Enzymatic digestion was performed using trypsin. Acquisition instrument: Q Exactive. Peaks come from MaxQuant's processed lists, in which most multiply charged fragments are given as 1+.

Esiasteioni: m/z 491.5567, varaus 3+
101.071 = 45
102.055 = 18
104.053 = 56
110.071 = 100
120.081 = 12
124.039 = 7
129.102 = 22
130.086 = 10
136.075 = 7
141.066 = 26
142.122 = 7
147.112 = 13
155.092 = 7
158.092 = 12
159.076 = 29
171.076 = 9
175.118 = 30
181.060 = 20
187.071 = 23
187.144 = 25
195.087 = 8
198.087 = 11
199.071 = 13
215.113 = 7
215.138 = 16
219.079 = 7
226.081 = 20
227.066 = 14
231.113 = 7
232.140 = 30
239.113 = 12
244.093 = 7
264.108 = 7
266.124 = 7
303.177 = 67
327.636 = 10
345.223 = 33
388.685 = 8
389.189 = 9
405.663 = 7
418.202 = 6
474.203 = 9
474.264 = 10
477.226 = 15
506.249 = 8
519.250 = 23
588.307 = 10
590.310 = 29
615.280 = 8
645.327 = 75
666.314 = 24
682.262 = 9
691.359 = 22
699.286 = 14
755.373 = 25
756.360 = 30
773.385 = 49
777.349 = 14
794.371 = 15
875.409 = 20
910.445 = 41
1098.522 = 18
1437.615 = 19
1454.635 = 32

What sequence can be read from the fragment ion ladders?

Neutral mass 1471.648 Da (precursor m/z 491.5567, 3+).

y ions, from the C-terminus, starting at water plus a proton (19.018):
y1 175.118: +156.100 = R
y2 232.140: +57.022 = G
y3 345.223: +113.083 = L/I
y4 474.264: +129.041 = E
y5 588.307: +114.043 = N
y6 645.327: +57.020 = G
y7 773.385: +128.058 = Q
y8 910.445: +137.060 = H
y10 1098.522: +188.077 = a gap that could be G + M, or S + T
From the end of the y ladder to the whole peptide (MH+): 374.13 = a gap (residues unknown)

Result: [gap 374.13][gap 188.077]HQGNELGR, incomplete where a mass is shown. Read L as L or I.

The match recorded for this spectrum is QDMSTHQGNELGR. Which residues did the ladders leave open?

374.13: QDM, 374.126 by calculation
188.077: ST, 188.080 by calculation
The peptide's calculated mass is 1471.647 Da.

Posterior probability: 99%
Fragment ions: 101.071 = a1 | 102.055 = imm(E) | 104.053 = imm(M) | 110.071 = imm(H) | 158.092 = y1-17 | 175.118 = y1 | 215.113 = y2-17 | 219.079 = int(MS) | 226.081 = b2-18 | 227.066 = b2-17 | 232.140 = y2 | 239.113 = int(TH) | 244.093 = b2 | 266.124 = int(HQ) | 345.223 = y3 | 405.663 = b7-18^2+ | 474.264 = y4 | 506.249 = y9^2+ | 588.307 = y5 | 615.280 = y11^2+ | 645.327 = y6 | 682.262 = b6-18 | 755.373 = y7-18 | 756.360 = y7-17 | 773.385 = y7 | 910.445 = y8 | 1098.522 = y10